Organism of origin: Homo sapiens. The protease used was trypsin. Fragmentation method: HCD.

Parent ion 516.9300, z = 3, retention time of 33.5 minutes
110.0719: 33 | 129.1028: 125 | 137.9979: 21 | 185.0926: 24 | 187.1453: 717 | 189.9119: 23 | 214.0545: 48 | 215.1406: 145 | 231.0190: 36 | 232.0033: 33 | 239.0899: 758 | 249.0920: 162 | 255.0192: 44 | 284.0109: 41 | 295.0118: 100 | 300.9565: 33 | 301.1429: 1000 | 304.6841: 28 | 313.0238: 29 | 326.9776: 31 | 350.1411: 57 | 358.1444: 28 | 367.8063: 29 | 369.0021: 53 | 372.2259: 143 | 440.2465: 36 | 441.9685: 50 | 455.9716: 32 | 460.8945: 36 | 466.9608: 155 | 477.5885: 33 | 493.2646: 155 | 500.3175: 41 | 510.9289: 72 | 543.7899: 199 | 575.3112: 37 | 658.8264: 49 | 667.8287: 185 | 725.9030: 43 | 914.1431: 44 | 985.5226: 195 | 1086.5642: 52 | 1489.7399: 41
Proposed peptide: TLTM[Oxidation]TPMEQKPGAK (confidence 90%)
Modifications: oxidation on M4 | Molecular formula: C65H113N17O22S2 | Theoretical neutral mass: 1547.7688 Da | Measured neutral mass: 1547.768 Da | Order taken from the database: T1-L2, T3-M4, P6-Q9, P11-K14
Interpreted peaks: y1-H2O at 129.1028, a2 at 187.1453, b2 at 215.1406, int TM[Oxidation]T at 350.1411, int PME at 358.1444, y4 at 372.2259, y9++ at 493.2646, y5 at 500.3175, p-H2O+++ at 510.9289, y10++ at 543.7899, y12-H2O++ at 658.8264, y12++ at 667.8287, y9 at 985.5226, y10 at 1086.5642